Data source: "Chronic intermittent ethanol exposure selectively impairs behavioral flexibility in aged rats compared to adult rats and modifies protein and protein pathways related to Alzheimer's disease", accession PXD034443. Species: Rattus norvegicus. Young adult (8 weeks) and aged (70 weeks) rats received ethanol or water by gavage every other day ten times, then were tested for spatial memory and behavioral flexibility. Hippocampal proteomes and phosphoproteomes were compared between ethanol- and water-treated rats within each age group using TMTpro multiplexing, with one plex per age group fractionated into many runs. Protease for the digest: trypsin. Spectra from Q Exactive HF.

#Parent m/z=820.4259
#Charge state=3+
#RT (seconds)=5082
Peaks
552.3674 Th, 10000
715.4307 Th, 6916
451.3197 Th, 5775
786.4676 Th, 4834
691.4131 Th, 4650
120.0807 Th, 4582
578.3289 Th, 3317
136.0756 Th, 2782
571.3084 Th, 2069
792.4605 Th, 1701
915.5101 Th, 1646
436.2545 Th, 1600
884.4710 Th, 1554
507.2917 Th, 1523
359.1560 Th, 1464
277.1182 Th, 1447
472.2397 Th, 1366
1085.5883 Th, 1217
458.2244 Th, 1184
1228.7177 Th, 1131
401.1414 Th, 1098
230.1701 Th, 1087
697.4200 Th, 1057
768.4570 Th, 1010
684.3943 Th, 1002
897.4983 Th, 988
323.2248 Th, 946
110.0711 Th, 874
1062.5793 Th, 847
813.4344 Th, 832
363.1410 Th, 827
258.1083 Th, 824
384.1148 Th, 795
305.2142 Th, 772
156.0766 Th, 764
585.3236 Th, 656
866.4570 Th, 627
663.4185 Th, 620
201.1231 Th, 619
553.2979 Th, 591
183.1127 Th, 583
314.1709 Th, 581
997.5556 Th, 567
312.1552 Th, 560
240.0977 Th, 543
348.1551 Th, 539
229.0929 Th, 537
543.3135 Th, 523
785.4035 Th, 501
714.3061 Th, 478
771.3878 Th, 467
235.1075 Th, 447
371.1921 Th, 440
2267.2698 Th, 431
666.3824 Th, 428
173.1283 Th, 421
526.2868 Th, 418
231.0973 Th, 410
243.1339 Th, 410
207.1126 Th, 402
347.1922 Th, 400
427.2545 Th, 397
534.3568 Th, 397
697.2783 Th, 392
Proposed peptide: VTEQLIEAINNGDFEAYTK[TMTpro]
Reliability: secure
Modifications: a TMTpro tag on K19
Formula: C103[13C]7H172N24[15N]2O37
Monoisotopic mass: 2458.2552 Da
Mass error: +0.3 ppm
Share of listed intensity explained: 72%
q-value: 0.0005
Taxon: Rattus norvegicus
Neutral mass: 2458.256 Da
Annotation: 120.08: imm(F); 136.08: imm(Y); 173.13: a2; 183.11: b2-H2O; 201.12: b2; 207.11: int AY-CO; 229.09: int NN; 231.10: int TE; 235.11: int AY; 240.10: int EQ-H2O; 243.13: int IE; 258.11: int EQ; 277.12: int FE; 305.21: intact tag; 312.16: b3-H2O; 314.17: int IEA; 348.16: int FEA; 359.16: int TEQ; 371.19: int EQL; 401.14: int NNGD; 427.25: int LIEA; 451.32: y1; 458.22: b4; 472.24: int TEQL; 534.36: y2-H2O; 543.31: a5; 552.37: y2; 553.30: b5-H2O; 571.31: b5; 666.38: b6-H2O; 684.39: b6; 697.42: y3-H2O; 715.43: y3; 768.46: y4-H2O; 786.47: y4; 813.43: b7; 866.46: b8-H2O; 884.47: b8; 897.50: y5-H2O; 915.51: y5; 997.56: b9; 1062.58: y6